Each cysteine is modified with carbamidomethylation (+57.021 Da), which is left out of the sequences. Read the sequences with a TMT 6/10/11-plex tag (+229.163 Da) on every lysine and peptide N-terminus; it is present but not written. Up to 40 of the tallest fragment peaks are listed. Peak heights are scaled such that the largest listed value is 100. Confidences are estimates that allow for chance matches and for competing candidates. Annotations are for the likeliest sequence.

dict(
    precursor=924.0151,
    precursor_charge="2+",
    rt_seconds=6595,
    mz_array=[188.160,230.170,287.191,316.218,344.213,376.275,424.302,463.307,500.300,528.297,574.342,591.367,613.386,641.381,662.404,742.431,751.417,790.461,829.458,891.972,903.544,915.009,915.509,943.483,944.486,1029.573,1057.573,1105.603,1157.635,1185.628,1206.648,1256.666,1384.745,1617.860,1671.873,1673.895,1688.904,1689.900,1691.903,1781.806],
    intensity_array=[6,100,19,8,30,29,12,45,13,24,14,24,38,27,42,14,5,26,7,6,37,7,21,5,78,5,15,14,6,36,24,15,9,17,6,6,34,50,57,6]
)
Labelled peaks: 376.275 y_1, 463.307 y_2, 591.367 y_3, 662.404 y_4, 790.461 y_5, 903.544 y_6, 1105.603 y_8, 1206.648 y_9, 287.191 b_1, 344.213 b_2, 528.297 b_4, 641.381 b_5, 742.431 b_6, 829.458 b_7, 944.486 b_8, 1057.573 b_9, 1185.628 b_10, 1256.666 b_11, 574.342 y_3-NH3, 316.218 a_2, 500.300 a_4, 613.386 a_5, 1029.573 a_9, 1157.635 a_10, 915.009 p-H2O 2+, 915.509 p-NH3 2+, 230.170 intact tag
Top hit: GGPSLTSDLQAQSK
Assignment confidence: secure, 99%
Formula: C73[13C]8H137N19[15N]2O27; Calculated mass: 1846.0202 Da; Precursor error: -2.5 ppm; Intensity explained: 77%; Cleavages seen: 12 of 13; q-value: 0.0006; Neutral mass: 1846.016 Da; Specificity: one end was not made by the enzyme; Residues the ladder does not order: P3-S4

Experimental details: Taxonomy: Homo sapiens. Sample details: material: lung tissue; clinical group: never-smoker lung adenocarcinoma without EGFR or ALK alteration; extract: tryptic peptides, high-pH reversed-phase fraction, global proteome; fraction: 12. Cleavage enzyme: trypsin. Mass spectrometer Q Exactive, fragmentation HCD.